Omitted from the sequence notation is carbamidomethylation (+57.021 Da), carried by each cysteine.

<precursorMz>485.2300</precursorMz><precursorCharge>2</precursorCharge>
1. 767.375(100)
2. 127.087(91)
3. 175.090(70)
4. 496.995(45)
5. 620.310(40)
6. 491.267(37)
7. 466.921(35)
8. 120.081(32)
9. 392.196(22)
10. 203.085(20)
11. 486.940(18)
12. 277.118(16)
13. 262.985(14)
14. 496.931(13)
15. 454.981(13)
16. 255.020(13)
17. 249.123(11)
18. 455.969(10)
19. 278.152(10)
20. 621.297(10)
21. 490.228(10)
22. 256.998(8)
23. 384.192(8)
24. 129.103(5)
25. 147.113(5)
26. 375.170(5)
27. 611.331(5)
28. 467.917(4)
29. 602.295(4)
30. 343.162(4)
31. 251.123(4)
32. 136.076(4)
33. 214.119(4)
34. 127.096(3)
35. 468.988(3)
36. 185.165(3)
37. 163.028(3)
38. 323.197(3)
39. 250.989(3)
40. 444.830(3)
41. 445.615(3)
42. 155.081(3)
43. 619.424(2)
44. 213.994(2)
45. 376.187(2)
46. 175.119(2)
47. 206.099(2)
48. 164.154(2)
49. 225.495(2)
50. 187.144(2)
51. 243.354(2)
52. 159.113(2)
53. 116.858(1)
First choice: AMFEVNMK
P(correct): 0.99
Molecular formula: C42H68N10O12S2; Share of listed intensity explained: 55%; Cleavages seen: 6 of 7; Source protein: Kelch repeat and BTB domain-containing protein 3 (KBTBD3, Q8NAB2); Organism: Homo sapiens; Precursor neutral mass: 968.445 Da; Stretches of unproven order: A1-M2
Annotated peaks: {"y1+": 147.113, "y2+": 278.152, "y3+": 392.196, "y4+": 491.267, "y5+": 620.310, "y6+": 767.375, "y6++": 384.192, "b2+": 203.085, "y1-H2O+": 129.103, "y3-NH3+": 375.170, "y5-H2O+": 602.295, "a2+": 175.090, "internal-VN": 214.119, "internal-FE-CO": 249.123, "internal-FE": 277.118, "internal-EVN": 343.162, "internal-FEV": 376.187, "internal-FEVN": 490.228, "F immonium": 120.081}

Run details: The sample was sourced from Homo sapiens. Digest: trypsin. Fragment ions were generated by HCD.